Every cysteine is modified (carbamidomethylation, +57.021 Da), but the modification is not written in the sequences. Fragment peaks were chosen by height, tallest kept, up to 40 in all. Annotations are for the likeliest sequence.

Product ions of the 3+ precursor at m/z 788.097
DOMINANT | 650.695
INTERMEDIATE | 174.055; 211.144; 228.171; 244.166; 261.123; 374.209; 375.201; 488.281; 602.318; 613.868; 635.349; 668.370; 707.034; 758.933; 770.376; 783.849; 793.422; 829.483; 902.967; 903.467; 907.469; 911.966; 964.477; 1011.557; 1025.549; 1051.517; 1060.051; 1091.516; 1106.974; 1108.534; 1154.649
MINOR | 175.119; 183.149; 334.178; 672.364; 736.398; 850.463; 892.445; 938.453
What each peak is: y3 +NNK = 375.201 | y4 +L = 488.281 | y5 +F = 635.349 | y6 +T = 736.398 | y7 +G = 793.422 | y8 +N = 907.469 | y9 +G = 964.477 | y10 +S = 1051.517 | y11 +G = 1108.534 | y17^2+ = 911.966 | y19^2+ +VK = 1025.549 | y11-NH3 = 1091.516 | y12-H2O^2+ = 602.318 | y17-H2O^2+ = 902.967 | y17-NH3^2+ = 903.467 | PYI internal = 374.209
First choice: RRVKPYIIDLGSGNGTFLNNK
Assignment confidence: 90%
Alternative assignments: none close
PTMs: none; Chemical formula: C105H172N32O30; Calculated mass: 2361.2917 Da; Intensity explained: 38%; Taxon: Homo sapiens; Precursor neutral mass: 2361.269 Da; Order not fixed by the main ion series: V3-K4, P5-L10, N19-K21

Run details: The specimen is from Homo sapiens. Sample conditions: strain: U2OS; treatment: hydroxyurea; time: 24 h; extract: His10-SUMO-2 conjugate purification (denaturing). Fragmentation type: HCD.